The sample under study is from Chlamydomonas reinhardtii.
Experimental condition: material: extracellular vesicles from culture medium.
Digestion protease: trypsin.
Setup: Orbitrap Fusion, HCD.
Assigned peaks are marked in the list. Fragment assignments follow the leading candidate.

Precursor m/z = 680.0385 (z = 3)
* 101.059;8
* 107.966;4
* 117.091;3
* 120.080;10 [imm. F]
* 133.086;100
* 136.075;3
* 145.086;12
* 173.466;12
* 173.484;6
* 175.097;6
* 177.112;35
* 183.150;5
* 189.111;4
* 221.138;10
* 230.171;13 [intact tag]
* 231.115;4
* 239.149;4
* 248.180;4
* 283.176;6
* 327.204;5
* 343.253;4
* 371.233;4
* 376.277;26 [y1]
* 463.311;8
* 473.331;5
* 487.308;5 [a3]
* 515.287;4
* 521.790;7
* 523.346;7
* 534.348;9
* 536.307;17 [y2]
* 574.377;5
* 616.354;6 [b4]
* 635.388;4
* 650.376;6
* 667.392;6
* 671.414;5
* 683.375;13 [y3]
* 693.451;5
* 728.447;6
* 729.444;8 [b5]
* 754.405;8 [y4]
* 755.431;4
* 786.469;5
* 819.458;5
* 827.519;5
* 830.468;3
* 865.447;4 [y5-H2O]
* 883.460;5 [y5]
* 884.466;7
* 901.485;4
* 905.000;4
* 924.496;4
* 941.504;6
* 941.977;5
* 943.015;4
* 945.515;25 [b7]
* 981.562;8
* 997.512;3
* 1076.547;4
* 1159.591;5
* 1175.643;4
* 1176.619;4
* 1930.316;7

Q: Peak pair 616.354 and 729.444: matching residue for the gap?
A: Taking the difference yields 113.090, in agreement with leucine or isoleucine (L/I), residue mass 113.084.

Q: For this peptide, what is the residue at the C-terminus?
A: Lysine [K].

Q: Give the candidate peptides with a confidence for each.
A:
  (tmt)-ADVTLTDPLEAFC(cam)K(tmt) (99%)

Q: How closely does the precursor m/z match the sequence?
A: Calculation gives m/z 680.0359, hence an error of +3.8 ppm.

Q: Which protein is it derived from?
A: Calvin cycle protein CP12, chloroplastic (CP12, A6Q0K5), residues 81 to 94 (shared; other genes: 1).